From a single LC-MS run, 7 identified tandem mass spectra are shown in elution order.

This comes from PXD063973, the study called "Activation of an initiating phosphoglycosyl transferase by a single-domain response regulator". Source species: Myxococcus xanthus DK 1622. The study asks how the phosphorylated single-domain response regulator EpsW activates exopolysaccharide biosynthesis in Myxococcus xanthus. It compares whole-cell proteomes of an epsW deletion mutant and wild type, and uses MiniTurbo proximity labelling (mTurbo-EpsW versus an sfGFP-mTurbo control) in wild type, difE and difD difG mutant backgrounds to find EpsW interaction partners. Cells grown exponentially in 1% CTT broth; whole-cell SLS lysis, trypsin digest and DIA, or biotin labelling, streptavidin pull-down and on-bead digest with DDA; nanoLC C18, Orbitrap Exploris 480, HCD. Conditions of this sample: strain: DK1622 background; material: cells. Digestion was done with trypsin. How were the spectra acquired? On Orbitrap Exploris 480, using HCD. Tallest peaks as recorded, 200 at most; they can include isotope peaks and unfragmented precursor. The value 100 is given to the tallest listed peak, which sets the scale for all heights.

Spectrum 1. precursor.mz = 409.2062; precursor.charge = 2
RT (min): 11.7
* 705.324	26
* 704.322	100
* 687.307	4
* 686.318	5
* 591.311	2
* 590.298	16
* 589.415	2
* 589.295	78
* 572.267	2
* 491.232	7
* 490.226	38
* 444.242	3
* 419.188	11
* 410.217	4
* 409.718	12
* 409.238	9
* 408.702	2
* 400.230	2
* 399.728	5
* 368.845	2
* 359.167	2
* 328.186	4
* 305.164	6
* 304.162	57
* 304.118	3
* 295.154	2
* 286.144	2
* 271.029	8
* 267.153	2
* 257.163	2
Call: IDVADER
Est. probability: 99%
Precursor error: +0.1 ppm
Matched intensity: 85%
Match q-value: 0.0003
Protein's organism: Myxococcus xanthus
Order taken from the database: E6-R7
Peaks accounted for: y2 (304.162), y3 (419.188), y4 (490.226), y5 (589.295), y5^2 (295.154), y6 (704.322), b3 (328.186), y5-17 (572.267), y5-18^2 (286.144), y6-18 (686.318), y2+i (305.164), y4+i (491.232), y5+i (590.298), y6+i (705.324)

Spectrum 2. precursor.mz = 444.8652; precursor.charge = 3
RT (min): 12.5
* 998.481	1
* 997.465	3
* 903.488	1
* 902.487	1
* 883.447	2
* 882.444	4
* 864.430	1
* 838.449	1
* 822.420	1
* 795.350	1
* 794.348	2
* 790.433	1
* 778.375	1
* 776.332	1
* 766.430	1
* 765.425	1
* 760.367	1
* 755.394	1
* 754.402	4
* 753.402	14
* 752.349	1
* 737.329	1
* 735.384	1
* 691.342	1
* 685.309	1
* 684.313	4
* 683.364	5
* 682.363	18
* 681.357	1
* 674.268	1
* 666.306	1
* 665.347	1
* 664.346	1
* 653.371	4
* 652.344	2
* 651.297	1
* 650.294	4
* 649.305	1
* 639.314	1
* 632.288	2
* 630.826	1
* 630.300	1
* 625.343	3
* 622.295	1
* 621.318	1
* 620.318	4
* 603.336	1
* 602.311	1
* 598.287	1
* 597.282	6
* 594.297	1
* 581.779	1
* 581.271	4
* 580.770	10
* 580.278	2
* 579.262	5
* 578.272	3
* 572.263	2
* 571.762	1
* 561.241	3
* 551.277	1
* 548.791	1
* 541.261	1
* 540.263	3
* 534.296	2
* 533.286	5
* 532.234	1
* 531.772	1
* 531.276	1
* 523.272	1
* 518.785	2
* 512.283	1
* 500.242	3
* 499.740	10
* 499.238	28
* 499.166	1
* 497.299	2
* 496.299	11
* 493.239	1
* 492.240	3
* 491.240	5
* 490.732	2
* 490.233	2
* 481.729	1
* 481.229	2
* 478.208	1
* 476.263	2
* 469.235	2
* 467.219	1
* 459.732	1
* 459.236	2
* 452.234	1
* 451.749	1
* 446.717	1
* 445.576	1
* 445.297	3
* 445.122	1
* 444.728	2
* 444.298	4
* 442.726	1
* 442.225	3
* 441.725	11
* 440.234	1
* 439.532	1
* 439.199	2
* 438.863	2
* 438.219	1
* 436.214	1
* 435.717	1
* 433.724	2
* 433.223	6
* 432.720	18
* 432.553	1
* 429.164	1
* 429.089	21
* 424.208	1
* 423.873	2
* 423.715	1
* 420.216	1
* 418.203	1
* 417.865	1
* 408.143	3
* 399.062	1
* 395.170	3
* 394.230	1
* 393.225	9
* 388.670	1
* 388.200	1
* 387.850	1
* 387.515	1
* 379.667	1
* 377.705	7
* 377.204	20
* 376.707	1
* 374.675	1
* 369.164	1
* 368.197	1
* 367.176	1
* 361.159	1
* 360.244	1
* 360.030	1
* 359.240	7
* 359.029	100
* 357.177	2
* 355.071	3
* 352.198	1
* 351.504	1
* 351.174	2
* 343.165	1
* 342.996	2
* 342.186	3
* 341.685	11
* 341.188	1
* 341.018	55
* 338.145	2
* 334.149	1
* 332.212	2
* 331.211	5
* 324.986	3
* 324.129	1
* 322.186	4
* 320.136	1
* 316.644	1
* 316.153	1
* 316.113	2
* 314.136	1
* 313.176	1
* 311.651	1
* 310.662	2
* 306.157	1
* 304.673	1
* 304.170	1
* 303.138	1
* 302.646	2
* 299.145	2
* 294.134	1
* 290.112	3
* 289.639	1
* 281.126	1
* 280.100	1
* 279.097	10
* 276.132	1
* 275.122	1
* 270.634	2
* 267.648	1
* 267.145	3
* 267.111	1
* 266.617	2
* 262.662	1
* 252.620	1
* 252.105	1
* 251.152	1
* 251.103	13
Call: GDYDEAGEHLAR
Est. probability: 99%
Precursor error: -0.3 ppm
Matched intensity: 36%
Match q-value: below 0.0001
Protein's organism: Myxococcus xanthus
Order taken from the database: G1-D2, L10-R12
Peaks accounted for: y3 (359.240), y4 (496.299), y5 (625.343), y5^2 (313.176), y6 (682.363), y6^2 (341.685), y7 (753.402), y7^2 (377.204), y8 (882.444), y8^2 (441.725), y9 (997.465), y9^2 (499.238), y10^2 (580.770), y10^3 (387.515), y5-18^2 (304.170), y6-18 (664.346), y7-18 (735.384), y7-18^2 (368.197), y8-18 (864.430), y8-18^2 (432.720), y9-18^2 (490.233), y10-18^2 (571.762), y10-17^2 (572.263), prec-18^3 (438.863), internal DEA (316.113), internal GEH (324.129), internal YDE (408.143), y5-18^2+i (304.673), y6^2+i (342.186), y3+i (360.244), y7^2+i (377.705), y10^3+i (387.850), y8-18^2+i (433.223), y8-18^2+2i (433.724), prec-18^3+i (439.199), prec-18^3+2i (439.532), y8^2+i (442.225), y8^2+2i (442.726), y9-18^2+i (490.732), y4+i (497.299), y9^2+i (499.740), y9^2+2i (500.242), y10^2+i (581.271), y6+i (683.364), y7+i (754.402), y8+i (883.447)
Apparently also in the isolation window: AEHGPSASGM[Oxidation]AFR, 3+, precursor 445.20. Ions: y2 (322.186), b3 (338.145), y3 (393.225), b4 (395.170), y4 (540.263), y5 (597.282), y6 (684.313), b9 (794.348)

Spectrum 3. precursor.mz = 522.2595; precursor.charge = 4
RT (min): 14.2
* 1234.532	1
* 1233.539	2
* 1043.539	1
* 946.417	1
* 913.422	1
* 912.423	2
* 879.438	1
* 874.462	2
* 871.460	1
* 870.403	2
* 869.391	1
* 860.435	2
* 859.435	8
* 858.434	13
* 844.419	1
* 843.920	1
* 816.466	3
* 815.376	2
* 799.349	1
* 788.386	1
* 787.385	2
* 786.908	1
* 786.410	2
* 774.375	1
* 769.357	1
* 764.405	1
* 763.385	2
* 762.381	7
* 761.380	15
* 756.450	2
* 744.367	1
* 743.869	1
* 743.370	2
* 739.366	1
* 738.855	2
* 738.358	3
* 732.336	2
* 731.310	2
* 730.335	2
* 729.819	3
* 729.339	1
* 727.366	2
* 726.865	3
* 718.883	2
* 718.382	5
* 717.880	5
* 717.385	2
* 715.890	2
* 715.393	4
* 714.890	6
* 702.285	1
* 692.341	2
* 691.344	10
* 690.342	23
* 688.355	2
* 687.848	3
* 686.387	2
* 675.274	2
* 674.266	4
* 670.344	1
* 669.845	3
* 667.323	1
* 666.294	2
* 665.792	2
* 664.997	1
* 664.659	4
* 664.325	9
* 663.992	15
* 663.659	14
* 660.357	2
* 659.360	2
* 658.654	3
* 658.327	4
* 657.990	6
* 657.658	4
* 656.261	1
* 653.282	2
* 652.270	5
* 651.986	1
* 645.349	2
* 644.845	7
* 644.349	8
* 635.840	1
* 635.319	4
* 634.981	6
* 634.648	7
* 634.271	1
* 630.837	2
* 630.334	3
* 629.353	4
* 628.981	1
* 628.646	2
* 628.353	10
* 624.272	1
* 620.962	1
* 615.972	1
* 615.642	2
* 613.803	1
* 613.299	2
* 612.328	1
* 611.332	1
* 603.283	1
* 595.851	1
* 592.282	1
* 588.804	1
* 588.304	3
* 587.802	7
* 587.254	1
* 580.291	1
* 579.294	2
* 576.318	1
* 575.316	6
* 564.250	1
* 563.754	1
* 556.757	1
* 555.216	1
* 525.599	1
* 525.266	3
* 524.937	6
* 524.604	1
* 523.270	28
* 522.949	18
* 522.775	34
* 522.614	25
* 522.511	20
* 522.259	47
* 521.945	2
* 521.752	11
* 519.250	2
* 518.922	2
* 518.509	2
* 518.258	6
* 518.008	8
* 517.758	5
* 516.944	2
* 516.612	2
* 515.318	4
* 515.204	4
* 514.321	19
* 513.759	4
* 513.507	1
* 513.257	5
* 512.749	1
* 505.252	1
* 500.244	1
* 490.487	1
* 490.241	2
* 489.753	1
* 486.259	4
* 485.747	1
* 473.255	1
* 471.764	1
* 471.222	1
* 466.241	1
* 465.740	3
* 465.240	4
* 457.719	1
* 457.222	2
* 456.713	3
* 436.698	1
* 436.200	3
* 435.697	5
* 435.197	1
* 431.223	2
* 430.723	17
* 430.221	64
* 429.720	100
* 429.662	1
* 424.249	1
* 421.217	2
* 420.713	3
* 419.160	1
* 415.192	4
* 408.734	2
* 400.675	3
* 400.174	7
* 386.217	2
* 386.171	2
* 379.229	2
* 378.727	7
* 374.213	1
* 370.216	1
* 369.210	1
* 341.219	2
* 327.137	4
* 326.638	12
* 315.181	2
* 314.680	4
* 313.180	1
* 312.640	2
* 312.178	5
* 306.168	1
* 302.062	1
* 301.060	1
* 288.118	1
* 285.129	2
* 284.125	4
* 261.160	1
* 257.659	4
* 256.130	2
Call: PSGSADHFLMTADKNPNRK
Est. probability: 90%
Precursor error: +1.3 ppm
Matched intensity: 31%
Order taken from the database: M10-T11, A12-D13, P16-K19
Peaks accounted for: y4^2 (257.659), y5 (628.353), y5^2 (314.680), y6 (756.450), y6^2 (378.727), y8^2 (471.764), y10^2 (587.802), y11^2 (644.349), y12^2 (717.880), y13^2 (786.410), y13^3 (524.604), y14^2 (843.920), y15^2 (879.438), y16^3 (615.642), y17^3 (634.648), y18^3 (663.659), b6 (515.204), b7 (652.270), b7^2 (326.638), b8^2 (400.174), b9 (912.423), b9^2 (456.713), b13^2 (665.792), y5-17 (611.332), y5-17^2 (306.168), y6-17^2 (370.216), y10-17^2 (579.294), y11-17^2 (635.840), b11-18^2 (563.754), a7 (624.272), prec-18^4 (517.758), prec-17^4 (518.008), prec^4 (522.259), internal TAD (288.118), internal MTAD (419.160), y5^2+i (315.181), b7^2+i (327.137), y6^2+i (379.229), b8^2+i (400.675), prec-17^4+i (518.258), prec-17^4+2i (518.509), prec^4+i (522.511), b11-18^2+i (564.250), y10^2+i (588.304), y10^2+2i (588.804), y16^3+i (615.972), y5+i (629.353), y17^3+i (634.981), y17^3+2i (635.319), y11^2+i (644.845), y11^2+2i (645.349), y18^3+i (663.992), y18^3+2i (664.325), y18^3+3i (664.659), b13^2+i (666.294), y12^2+i (718.382), y12^2+2i (718.883), y13^2+i (786.908), y14^2+i (844.419), b9+i (913.422)

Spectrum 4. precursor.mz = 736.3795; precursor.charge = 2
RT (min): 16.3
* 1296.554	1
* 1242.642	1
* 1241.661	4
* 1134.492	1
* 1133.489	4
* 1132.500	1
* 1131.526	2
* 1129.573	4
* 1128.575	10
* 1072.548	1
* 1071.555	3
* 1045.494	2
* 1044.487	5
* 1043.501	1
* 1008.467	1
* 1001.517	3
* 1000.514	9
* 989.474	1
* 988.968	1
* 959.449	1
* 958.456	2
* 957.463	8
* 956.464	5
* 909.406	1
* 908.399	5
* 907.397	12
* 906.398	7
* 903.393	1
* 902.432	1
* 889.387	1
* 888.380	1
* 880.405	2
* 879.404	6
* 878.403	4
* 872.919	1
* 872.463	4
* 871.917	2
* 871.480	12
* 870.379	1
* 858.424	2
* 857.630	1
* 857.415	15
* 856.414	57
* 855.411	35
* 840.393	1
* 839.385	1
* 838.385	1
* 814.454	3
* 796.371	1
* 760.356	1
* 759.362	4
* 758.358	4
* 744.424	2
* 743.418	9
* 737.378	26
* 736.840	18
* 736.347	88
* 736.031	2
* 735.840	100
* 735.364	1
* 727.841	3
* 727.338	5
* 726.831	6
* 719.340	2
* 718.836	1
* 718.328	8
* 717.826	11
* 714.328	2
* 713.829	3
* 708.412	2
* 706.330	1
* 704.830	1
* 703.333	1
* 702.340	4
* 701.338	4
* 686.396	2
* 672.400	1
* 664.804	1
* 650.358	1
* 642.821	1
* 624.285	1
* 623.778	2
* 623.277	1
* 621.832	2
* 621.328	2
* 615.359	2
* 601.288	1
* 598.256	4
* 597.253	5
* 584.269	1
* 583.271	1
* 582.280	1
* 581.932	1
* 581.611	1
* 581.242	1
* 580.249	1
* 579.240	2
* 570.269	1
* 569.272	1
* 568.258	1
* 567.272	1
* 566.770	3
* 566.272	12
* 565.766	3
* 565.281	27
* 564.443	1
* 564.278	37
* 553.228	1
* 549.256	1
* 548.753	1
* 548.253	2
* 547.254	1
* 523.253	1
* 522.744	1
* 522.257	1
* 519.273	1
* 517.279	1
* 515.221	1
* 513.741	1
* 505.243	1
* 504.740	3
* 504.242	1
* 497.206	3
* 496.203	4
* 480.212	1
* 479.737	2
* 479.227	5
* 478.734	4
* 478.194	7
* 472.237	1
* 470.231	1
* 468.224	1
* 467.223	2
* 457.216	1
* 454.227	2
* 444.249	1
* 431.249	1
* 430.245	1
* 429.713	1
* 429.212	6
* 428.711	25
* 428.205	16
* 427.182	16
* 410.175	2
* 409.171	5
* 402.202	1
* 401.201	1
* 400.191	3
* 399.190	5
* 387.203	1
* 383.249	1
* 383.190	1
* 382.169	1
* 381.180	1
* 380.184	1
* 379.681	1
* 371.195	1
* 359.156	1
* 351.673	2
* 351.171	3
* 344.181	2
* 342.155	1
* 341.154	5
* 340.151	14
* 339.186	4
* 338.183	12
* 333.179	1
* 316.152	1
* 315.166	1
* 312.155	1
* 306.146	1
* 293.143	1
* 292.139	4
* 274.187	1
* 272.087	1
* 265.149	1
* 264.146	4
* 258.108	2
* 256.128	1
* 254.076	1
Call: TELGAEGAGANQVVR
Est. probability: 90%
Precursor error: +1.2 ppm
Matched intensity: 9%
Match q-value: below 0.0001
Protein's organism: Myxococcus xanthus
Order taken from the database: T1-E2, N11-V13, V14-R15
Peaks accounted for: y2 (274.187), y5 (615.359), y6 (686.396), y7 (743.418), y8 (814.454), y9 (871.480), y10 (1000.514), y11 (1071.555), y12 (1128.575), y13 (1241.661), y13^2 (621.328), b3 (344.181), b4 (401.201), b5 (472.237), b6 (601.288), b4-18 (383.190), b5-18 (454.227), b6-18 (583.271), b10-18 (839.385), a5 (444.249), b4+i (402.202), b6-18+i (584.269), y13^2+i (621.832), y7+i (744.424), b10-18+i (840.393), y10+i (1001.517), y12+i (1129.573)

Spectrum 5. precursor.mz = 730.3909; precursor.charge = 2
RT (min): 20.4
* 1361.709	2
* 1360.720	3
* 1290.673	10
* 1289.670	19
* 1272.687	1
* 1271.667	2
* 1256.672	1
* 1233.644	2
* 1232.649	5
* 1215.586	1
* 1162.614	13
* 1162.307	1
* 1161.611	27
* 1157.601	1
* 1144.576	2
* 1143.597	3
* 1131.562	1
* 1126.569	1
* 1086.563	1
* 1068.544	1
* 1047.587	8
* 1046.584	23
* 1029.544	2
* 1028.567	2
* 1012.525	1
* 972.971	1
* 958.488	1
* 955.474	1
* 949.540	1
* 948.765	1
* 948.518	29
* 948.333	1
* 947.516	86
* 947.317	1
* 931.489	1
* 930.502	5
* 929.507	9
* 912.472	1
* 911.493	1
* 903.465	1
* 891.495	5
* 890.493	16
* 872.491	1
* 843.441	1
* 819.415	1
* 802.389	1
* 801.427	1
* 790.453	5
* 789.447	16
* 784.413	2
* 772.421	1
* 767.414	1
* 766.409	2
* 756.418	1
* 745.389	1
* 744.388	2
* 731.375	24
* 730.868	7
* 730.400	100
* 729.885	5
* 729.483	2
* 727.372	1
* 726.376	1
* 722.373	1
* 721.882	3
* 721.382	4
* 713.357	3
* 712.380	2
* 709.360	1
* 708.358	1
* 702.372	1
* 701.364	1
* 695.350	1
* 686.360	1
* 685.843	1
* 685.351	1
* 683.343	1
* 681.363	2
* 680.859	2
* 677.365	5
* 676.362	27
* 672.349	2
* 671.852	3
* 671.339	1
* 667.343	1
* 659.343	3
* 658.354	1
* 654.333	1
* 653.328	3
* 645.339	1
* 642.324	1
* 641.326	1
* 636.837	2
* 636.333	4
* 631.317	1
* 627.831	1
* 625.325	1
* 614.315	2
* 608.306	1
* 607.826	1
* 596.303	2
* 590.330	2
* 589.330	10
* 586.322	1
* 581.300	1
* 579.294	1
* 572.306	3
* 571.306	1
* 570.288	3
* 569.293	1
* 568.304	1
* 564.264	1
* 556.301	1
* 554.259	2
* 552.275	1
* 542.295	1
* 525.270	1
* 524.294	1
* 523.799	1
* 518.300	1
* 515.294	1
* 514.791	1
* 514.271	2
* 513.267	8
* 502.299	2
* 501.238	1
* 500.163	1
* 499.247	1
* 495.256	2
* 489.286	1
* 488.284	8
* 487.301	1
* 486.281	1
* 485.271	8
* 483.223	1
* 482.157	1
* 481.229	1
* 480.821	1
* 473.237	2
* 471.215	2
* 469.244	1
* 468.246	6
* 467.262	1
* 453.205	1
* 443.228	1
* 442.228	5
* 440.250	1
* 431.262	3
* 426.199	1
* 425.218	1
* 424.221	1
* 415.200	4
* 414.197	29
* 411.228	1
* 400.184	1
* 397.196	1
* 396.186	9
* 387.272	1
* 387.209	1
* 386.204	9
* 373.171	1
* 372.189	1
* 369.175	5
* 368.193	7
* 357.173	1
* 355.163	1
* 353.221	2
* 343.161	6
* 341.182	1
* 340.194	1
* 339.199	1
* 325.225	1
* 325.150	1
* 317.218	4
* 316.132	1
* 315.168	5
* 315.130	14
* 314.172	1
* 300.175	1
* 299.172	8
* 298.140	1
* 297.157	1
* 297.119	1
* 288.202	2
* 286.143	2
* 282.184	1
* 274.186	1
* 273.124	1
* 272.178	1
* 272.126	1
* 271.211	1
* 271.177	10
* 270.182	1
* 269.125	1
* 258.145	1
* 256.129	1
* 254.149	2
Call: VAGADVGTLSTGNLGK
Est. probability: 99%
Precursor error: -0.4 ppm
Matched intensity: 64%
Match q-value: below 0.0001
Protein's organism: Myxococcus xanthus
Order taken from the database: L14-K16
Peaks accounted for: y3 (317.218), y4 (431.262), y5 (488.284), y6 (589.330), y7 (676.362), y8 (789.447), y9 (890.493), y10 (947.516), y11 (1046.584), y11^2 (523.799), y12 (1161.611), y13 (1232.649), y14 (1289.670), y14^2 (645.339), y15^2 (680.859), b4 (299.172), b5 (414.197), b6 (513.267), b7 (570.288), b8 (671.339), b9 (784.413), y6-17 (572.306), y7-18 (658.354), y8-17 (772.421), y9-18 (872.491), y10-18 (929.507), y11-18 (1028.567), y11-18^2 (514.791), y12-18 (1143.597), y12-17 (1144.576), y13-18^2 (607.826), y14-18 (1271.667), y14-18^2 (636.333), y15-18^2 (671.852), b5-18 (396.186), b6-18 (495.256), b7-18 (552.275), b8-18 (653.328), b9-18 (766.409), a4 (271.177), a5 (386.204), a6 (485.271), a7 (542.295), prec-18^2 (721.382), internal VGT (258.145), internal DVG (272.126), internal AGAD (315.130), internal GADV (343.161), internal DVGT (373.171), a4+i (272.178), b4+i (300.175), internal AGAD+i (316.132), a5+i (387.209), b5+i (415.200), y5+i (489.286), b6+i (514.271), y11-18^2+i (515.294), y6+i (590.330), y14-18^2+i (636.837), b8-18+i (654.333), y15-18^2+i (672.349), y7+i (677.365), y15^2+i (681.363), prec-18^2+i (721.882), b9-18+i (767.414), y8+i (790.453), y9+i (891.495), y10-18+i (930.502), y10+i (948.518), y11+i (1047.587), y12+i (1162.614), y13+i (1233.644), y14+i (1290.673)

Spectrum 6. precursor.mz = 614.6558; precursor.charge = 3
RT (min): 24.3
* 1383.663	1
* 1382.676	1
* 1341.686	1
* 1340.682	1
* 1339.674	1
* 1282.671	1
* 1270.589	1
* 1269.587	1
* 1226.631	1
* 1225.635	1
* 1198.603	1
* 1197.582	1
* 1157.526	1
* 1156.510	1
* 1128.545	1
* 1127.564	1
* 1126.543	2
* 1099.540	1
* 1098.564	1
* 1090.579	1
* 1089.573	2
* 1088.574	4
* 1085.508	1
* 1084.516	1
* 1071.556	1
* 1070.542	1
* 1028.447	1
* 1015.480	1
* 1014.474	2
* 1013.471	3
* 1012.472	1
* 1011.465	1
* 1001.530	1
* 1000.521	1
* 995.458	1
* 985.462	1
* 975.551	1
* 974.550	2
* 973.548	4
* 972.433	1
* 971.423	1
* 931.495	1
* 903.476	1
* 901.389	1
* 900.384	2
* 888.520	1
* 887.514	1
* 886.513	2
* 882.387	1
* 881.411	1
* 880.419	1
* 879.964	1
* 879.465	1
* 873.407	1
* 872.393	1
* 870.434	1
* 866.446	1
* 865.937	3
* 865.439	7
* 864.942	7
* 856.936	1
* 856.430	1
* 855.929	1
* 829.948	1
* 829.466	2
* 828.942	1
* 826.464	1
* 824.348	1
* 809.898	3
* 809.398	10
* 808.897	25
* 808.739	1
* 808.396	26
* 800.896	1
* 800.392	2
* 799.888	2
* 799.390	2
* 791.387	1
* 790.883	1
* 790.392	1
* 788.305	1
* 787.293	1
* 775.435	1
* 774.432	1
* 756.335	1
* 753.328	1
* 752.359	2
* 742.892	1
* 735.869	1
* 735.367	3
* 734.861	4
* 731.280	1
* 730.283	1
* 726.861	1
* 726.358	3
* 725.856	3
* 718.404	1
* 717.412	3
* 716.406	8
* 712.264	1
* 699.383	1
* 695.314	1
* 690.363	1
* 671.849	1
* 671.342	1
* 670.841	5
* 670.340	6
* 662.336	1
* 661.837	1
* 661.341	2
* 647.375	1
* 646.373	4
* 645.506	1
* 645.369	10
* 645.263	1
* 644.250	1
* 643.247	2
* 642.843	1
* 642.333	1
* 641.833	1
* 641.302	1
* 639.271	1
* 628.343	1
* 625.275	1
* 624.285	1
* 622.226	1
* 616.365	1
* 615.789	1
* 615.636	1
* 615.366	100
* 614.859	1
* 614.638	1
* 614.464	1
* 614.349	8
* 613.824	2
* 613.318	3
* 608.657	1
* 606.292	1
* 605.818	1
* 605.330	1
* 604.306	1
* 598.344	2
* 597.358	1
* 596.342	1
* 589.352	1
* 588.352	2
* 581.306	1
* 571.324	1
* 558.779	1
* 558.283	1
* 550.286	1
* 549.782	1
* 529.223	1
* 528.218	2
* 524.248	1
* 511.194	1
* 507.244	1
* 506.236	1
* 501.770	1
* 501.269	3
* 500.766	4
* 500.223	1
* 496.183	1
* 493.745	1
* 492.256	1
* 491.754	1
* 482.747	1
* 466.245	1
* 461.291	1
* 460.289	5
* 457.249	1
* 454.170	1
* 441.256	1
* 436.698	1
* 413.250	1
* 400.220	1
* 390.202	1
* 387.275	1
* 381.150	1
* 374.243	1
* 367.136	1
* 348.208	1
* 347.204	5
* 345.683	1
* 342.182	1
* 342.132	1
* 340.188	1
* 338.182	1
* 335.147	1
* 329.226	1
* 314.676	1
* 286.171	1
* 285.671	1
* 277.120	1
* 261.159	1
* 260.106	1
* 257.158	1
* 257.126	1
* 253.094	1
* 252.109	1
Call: ILFEGGHDSGLAGQITAR
Est. probability: 99%
Precursor error: +1.3 ppm
Matched intensity: 52%
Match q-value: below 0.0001
Protein's organism: Myxococcus xanthus
Order taken from the database: T16-R18
Peaks accounted for: y3 (347.204), y4 (460.289), y5 (588.352), y6 (645.369), y7 (716.406), y9 (886.513), y10 (973.548), y11 (1088.574), y12 (1225.635), y13^2 (641.833), y14 (1339.674), y14^2 (670.340), y15^2 (734.861), y16^2 (808.396), y17^2 (864.942), b3 (374.243), b10 (1013.471), b11 (1126.543), b12 (1197.582), b14 (1382.676), y5-17 (571.324), y5-18^2 (285.671), y6-17 (628.343), y6-17^2 (314.676), y7-17 (699.383), y14-18^2 (661.341), y15-18^2 (725.856), y16-18^2 (799.390), y17-18^2 (855.929), y17-17^2 (856.430), b10-18 (995.458), b16-17^2 (790.392), a11 (1098.564), prec-18^3 (608.657), internal GGH (252.109), internal HD (253.094), internal AGQ (257.126), internal LF (261.159), internal FE (277.120), internal GGHD (367.136), internal EGGH (381.150), internal LFE (390.202), internal GQIT (400.220), y5-18^2+i (286.171), y3+i (348.208), y4+i (461.291), y5+i (589.352), y13^2+i (642.333), y6+i (646.373), y6+2i (647.375), y14-18^2+i (661.837), y14-18^2+2i (662.336), y14^2+i (670.841), y14^2+2i (671.342), y14^2+3i (671.849), y7+i (717.412), y15-18^2+i (726.358), y15-18^2+2i (726.861), y15^2+i (735.367), y15^2+2i (735.869), y16-18^2+i (799.888), y16-18^2+2i (800.392), y16-18^2+3i (800.896), y16^2+i (808.897), y16^2+2i (809.398), y16^2+3i (809.898), y17-17^2+i (856.936), y17^2+i (865.439), y17^2+2i (865.937), y17^2+3i (866.446), y9+i (887.514), y9+2i (888.520), y10+i (974.550), y10+2i (975.551), b10+i (1014.474), b10+2i (1015.480), y11+i (1089.573), y11+2i (1090.579), y12+i (1226.631), y14+i (1340.682), y14+2i (1341.686)

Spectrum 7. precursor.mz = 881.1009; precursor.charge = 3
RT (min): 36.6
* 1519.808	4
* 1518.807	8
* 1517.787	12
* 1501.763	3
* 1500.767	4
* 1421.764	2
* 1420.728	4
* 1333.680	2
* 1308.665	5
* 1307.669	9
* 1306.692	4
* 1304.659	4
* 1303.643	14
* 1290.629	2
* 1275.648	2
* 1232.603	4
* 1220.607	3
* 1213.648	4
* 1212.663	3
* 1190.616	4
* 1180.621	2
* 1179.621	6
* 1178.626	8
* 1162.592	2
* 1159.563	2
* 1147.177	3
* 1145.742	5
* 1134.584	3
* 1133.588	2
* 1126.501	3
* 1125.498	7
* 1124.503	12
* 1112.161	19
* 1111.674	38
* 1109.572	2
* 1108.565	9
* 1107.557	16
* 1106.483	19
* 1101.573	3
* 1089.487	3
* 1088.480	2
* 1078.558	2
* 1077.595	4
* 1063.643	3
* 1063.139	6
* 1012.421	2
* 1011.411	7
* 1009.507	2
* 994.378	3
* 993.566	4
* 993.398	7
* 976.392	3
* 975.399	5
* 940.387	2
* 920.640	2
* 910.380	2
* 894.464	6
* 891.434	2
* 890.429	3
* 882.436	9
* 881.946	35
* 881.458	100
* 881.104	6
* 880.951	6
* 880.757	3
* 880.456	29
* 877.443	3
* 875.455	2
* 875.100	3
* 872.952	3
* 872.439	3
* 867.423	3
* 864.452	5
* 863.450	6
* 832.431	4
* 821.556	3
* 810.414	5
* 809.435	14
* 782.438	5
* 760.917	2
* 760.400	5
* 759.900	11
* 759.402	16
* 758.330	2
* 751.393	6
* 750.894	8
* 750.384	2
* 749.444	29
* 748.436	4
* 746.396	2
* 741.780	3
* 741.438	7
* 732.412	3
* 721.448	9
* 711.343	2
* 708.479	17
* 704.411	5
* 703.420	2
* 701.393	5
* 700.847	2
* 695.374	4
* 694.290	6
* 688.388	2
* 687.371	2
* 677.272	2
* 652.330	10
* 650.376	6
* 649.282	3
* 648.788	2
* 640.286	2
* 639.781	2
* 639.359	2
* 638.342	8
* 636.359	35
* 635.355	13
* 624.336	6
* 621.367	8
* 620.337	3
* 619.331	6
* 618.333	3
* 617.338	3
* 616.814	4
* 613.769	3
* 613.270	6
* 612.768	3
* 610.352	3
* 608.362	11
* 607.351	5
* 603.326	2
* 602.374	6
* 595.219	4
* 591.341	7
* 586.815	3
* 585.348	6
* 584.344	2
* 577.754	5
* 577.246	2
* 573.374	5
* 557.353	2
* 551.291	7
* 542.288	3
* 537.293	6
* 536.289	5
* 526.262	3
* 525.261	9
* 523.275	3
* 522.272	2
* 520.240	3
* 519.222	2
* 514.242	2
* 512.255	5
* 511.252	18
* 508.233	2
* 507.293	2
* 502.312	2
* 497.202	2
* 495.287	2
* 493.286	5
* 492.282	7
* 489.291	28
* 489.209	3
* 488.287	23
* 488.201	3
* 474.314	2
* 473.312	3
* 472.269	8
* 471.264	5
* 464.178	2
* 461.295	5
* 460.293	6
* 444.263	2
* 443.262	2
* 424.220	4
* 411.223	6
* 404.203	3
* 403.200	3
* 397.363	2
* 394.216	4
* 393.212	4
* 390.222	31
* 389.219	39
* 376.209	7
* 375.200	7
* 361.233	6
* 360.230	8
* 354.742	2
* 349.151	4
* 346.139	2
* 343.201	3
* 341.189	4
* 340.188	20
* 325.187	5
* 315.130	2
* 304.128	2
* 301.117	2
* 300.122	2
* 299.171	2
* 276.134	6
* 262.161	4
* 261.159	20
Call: YGQDMVDTTIPLEANLANAISYNK
Est. probability: 99%
Precursor error: +2.5 ppm
Matched intensity: 21%
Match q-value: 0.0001
Order taken from the database: Y1-Q3, D7-T9, P11-L12, A14-N18, N23-K24
Peaks accounted for: y2 (261.159), y3 (424.220), y4 (511.252), y5 (624.336), y6 (695.374), y11 (1178.626), y12 (1307.669), y14 (1517.787), y14^2 (759.402), b3 (349.151), b4 (464.178), b5 (595.219), b6 (694.290), b9 (1011.411), b10 (1124.503), y12-17 (1290.629), y14-17 (1500.767), y14-17^2 (750.894), b9-18 (993.398), b9-17 (994.378), b10-18 (1106.483), prec-18^3 (875.100), prec^3 (881.104), internal ANL (299.171), internal GQD (301.117), internal EAN (315.130), internal PLE (340.188), internal PLEA (411.223), y2+i (262.161), internal PLE+i (341.189), y4+i (512.255), y14-17^2+i (751.393), y14^2+i (759.900), y14^2+2i (760.400), b9+i (1012.421), b10+i (1125.498), b10+2i (1126.501), y11+i (1179.621), y11+2i (1180.621), y12+i (1308.665), y14-17+i (1501.763)